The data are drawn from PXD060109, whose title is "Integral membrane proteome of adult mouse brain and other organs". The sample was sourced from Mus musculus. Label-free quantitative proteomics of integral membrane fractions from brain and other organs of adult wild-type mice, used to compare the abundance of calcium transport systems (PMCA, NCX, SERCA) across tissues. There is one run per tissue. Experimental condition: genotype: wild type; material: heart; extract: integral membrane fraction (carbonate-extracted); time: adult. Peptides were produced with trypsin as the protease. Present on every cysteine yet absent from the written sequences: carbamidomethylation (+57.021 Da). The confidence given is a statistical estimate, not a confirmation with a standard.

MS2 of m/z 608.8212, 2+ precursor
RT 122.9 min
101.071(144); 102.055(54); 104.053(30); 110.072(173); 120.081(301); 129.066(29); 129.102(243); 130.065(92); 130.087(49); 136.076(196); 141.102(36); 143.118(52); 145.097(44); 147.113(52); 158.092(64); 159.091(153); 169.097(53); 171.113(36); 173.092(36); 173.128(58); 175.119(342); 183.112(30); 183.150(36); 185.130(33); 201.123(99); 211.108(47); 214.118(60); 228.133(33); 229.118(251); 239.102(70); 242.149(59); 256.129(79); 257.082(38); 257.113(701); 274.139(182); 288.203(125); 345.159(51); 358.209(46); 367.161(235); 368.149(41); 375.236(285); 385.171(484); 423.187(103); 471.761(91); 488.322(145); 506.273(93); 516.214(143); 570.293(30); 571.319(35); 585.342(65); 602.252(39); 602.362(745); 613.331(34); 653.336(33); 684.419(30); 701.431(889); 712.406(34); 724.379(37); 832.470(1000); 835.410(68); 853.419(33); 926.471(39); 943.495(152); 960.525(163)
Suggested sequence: [Formyl]-DLQMVNISLR, 80%
Measured neutral mass: 1215.628 Da
Marked peaks:
101.071(144) = imm. Q; 102.055(54) = ?; 104.053(30) = imm. M; 110.072(173) = ?; 120.081(301) = ?; 129.066(29) = ?; 129.102(243) = ?; 130.065(92) = ?; 130.087(49) = ?; 136.076(196) = ?; 141.102(36) = ?; 143.118(52) = ?; 145.097(44) = ?; 147.113(52) = ?; 158.092(64) = y1-NH3; 159.091(153) = ?; 169.097(53) = ?; 171.113(36) = ?; 173.092(36) = ?; 173.128(58) = internal IS-CO; 175.119(342) = y1; 183.112(30) = internal IS-H2O; 183.150(36) = ?; 185.130(33) = ?; 201.123(99) = internal IS; 211.108(47) = ?; 214.118(60) = internal VN; 228.133(33) = internal NI; 229.118(251) = a2; 239.102(70) = b2-H2O; 242.149(59) = internal LQ; 256.129(79) = ?; 257.082(38) = ?; 257.113(701) = b2; 274.139(182) = ?; 288.203(125) = y2; 345.159(51) = internal MVN; 358.209(46) = y3-NH3; 367.161(235) = b3-H2O; 368.149(41) = b3-NH3; 375.236(285) = y3; 385.171(484) = b3; 423.187(103) = ?; 471.761(91) = y8-H2O++; 488.322(145) = y4; 506.273(93) = ?; 516.214(143) = b4; 570.293(30) = ?; 571.319(35) = ?; 585.342(65) = ?; 602.252(39) = ?; 602.362(745) = y5; 613.331(34) = ?; 653.336(33) = ?; 684.419(30) = ?; 701.431(889) = y6; 712.406(34) = ?; 724.379(37) = ?; 832.470(1000) = y7; 835.410(68) = ?; 853.419(33) = ?; 926.471(39) = ?; 943.495(152) = y8-NH3; 960.525(163) = y8